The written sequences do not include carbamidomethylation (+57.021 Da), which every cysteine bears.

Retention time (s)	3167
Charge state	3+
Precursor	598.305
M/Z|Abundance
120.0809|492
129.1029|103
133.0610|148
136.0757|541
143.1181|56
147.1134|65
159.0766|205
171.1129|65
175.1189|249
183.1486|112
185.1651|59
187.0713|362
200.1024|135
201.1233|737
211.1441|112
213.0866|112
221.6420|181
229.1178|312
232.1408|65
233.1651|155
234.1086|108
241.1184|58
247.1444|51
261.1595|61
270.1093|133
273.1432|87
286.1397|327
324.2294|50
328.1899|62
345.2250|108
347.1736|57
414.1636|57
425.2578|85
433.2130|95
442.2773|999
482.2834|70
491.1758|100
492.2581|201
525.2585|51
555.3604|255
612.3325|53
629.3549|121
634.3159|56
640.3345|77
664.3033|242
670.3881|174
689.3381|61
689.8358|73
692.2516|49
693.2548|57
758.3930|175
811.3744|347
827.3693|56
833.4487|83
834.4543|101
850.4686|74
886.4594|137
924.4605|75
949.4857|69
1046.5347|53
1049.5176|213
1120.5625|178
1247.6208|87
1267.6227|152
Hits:
- DAVFLSGGPDYDIPLGR with an M+1 precursor 99%
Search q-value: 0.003
Source protein: Peroxidase (OLEA9_A080479, A0A8S0PG50)
Location: 162-178
Species: Olea europaea
Observed mass: 1791.893 Da (M+1 peak)
Residues whose order the peaks leave open: D1-A2, L5-D10
Fragment matches: immonium F = 120.0809 | immonium Y = 136.0757 | internal-AV-CO = 143.1181 | a2 = 159.0766 | internal-AV = 171.1129 | y1 = 175.1189 | internal-IP-CO = 183.1486 | b2 = 187.0713 | internal-LS = 201.1233 | internal-IP = 211.1441 | internal-PD = 213.0866 | y4(2+) = 221.6420 | internal-DI = 229.1178 | y2 = 232.1408 | internal-FL-CO = 233.1651 | internal-VF = 247.1444 | internal-FL = 261.1595 | internal-GPD = 270.1093 | b3 = 286.1397 | internal-IPL = 324.2294 | y3 = 345.2250 | b4 = 433.2130 | y4 = 442.2773 | internal-PDYD = 491.1758 | y5 = 555.3604 | y6 = 670.3881 | y7 = 833.4487 | y7 13C = 834.4543

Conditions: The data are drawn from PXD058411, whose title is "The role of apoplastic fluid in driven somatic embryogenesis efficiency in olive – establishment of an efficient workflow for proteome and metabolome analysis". The sample under study is from Olea europaea subsp. europaea. Sample conditions: strain: cultivar Galega vulgar, embryogenic line; material: conditioned culture medium (secretome). Proteins were cut into peptides with trypsin. Instrument used: Orbitrap Exploris 240.